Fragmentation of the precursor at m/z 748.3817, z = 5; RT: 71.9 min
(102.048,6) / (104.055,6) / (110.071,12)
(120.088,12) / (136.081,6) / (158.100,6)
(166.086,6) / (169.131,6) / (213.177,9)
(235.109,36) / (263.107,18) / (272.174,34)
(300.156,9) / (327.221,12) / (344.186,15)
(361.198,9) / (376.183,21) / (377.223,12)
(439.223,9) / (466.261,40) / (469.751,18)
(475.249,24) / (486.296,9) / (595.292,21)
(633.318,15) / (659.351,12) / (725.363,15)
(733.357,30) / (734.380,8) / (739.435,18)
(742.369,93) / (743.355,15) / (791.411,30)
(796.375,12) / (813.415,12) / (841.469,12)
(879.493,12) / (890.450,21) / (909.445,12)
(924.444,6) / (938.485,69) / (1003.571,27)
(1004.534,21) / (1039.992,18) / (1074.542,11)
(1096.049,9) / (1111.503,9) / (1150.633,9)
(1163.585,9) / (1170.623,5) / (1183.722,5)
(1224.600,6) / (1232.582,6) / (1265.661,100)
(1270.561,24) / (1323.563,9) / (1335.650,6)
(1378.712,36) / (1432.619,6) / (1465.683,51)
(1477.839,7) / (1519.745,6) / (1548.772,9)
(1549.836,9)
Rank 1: DFLVGPHISLADLVAITELMHPVGGGC[Carbamidomethyl]PVFEGHPR, probable
Calculated mass: 3736.8858 Da; Explained intensity: 56%; Bond coverage: 12 of 34; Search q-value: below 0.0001; Observed mass: 3736.872 Da
Peaks accounted for:
immonium M: 104.055
immonium H: 110.071
a2: 235.109
b2: 263.107
y2: 272.174
LAD internal: 300.156
b3: 376.183
y4: 466.261
y8++: 469.751
b4: 475.249
y5: 595.292
b12++: 633.318
y14++: 733.357
y6: 742.369
y8: 938.485
b11: 1150.633
b12: 1265.661
b13: 1378.712
y14: 1465.683

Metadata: Protein digestion was performed with trypsin.